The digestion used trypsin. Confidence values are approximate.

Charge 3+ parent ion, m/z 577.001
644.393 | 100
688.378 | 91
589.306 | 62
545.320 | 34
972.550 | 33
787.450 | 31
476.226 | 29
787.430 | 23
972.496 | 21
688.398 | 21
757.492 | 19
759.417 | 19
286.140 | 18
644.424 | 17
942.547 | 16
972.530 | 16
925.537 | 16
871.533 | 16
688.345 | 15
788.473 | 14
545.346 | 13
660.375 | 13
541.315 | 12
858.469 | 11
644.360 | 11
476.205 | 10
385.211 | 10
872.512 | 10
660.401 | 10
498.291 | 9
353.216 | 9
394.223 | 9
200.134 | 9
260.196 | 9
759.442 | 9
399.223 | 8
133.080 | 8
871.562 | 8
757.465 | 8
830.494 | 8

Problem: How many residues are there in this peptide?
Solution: 16 residues in total.

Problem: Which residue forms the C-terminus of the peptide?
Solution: It is lysine (K).

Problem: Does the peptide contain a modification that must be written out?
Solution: No, there is none to report.

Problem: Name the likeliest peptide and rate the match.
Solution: GRFDIVVANIVADVIK
ID confidence: 0.90

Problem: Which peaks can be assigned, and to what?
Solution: 260.196 y2, 286.140 internal-VAD, 394.223 b7²⁺, 399.223 internal-IVAD, 476.226 b4, 545.320 y5, 589.306 b5, 644.393 y6, 688.378 b6, 757.492 y7, 787.450 b7, 858.469 b8, 871.533 y8, 925.537 y9-NH3, 942.547 y9, 972.530 b9

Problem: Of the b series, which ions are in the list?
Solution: b4, b5, b6, b7, b8 and b9.